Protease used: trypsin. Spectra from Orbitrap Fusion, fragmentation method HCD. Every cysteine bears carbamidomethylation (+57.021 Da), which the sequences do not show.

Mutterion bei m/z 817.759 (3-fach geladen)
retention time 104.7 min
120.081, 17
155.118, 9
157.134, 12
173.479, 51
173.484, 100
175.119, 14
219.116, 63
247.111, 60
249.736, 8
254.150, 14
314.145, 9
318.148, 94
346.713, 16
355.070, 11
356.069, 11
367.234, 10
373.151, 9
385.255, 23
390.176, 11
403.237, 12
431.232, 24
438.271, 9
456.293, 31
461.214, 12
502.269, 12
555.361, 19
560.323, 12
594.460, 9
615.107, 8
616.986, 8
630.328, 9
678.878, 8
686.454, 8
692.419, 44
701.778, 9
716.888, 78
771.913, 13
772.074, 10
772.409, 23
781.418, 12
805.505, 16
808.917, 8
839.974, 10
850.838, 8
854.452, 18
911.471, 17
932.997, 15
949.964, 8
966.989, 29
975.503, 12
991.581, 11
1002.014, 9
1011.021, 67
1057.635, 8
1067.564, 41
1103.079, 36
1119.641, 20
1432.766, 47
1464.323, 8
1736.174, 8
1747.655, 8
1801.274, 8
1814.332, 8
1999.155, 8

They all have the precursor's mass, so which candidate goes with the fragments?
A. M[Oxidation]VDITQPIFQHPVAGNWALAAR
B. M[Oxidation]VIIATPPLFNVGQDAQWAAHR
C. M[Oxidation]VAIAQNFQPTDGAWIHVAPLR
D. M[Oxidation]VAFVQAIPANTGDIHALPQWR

M[Oxidation]VAIAQNFQPTDGAWIHVAPLR, listed as C. Compare the matched b and y ions: 3 for A, 3 for B, 23 for C and 5 for D.

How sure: 0.99
Annotation: immonium F = 120.08; y1 = 175.12; a2 = 219.12; b2 = 247.11; b3-CH4SO = 254.15; int AQN = 314.15; b3 = 318.15; y6(2+) = 346.71; b4-CH4SO = 367.23; y3 = 385.26; int QNF = 390.18; a4 = 403.24; b4 = 431.23; b5-CH4SO = 438.27; y4 = 456.29; int AQNF = 461.21; b5 = 502.27; y5 = 555.36; y10(2+) = 560.32; b6 = 630.33; y6 = 692.42; y13(2+) = 716.89; y14-H2O(2+) = 771.91; y14-NH3(2+) = 772.41; y7 = 805.51; y15(2+) = 854.45; y16(2+) = 911.47; y17-NH3(2+) = 966.99; y17(2+) = 975.50; y8 = 991.58; y18-H2O(2+) = 1002.01; y18(2+) = 1011.02; y19(2+) = 1067.56; y20(2+) = 1103.08; y10 = 1119.64; y13 = 1432.77